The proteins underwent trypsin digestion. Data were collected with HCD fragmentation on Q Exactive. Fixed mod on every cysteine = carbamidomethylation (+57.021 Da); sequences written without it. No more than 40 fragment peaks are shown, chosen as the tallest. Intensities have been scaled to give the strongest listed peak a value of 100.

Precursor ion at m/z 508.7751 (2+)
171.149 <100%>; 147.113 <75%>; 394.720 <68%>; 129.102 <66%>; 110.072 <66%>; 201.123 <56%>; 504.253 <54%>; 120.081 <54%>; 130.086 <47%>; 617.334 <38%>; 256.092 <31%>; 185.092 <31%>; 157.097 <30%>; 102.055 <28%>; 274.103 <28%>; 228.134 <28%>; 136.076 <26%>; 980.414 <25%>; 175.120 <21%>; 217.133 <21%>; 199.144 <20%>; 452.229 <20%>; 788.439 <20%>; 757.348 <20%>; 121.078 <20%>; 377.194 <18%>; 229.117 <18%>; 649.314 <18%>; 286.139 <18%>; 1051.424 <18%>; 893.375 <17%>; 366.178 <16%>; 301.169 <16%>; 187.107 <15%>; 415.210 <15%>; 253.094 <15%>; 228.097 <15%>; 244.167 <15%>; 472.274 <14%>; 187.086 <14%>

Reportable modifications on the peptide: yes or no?
None to report.

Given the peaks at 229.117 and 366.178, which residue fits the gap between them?
Observed 137.061, residue mass 137.059, matched to histidine (H).

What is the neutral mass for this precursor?
With 1.00728 as the proton mass, (m/z − 1.00728) × 2 = 1015.536 Da.

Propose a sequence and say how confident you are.
LDHYEVLK, 95%

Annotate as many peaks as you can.
147.113  y1
394.720  y6^2
129.102  y1-18
110.072  imm. H
201.123  a2
130.086  y1-17
102.055  imm. E
136.076  imm. Y
452.229  y7^2
788.439  y6
757.348  b6
229.117  b2
366.178  b3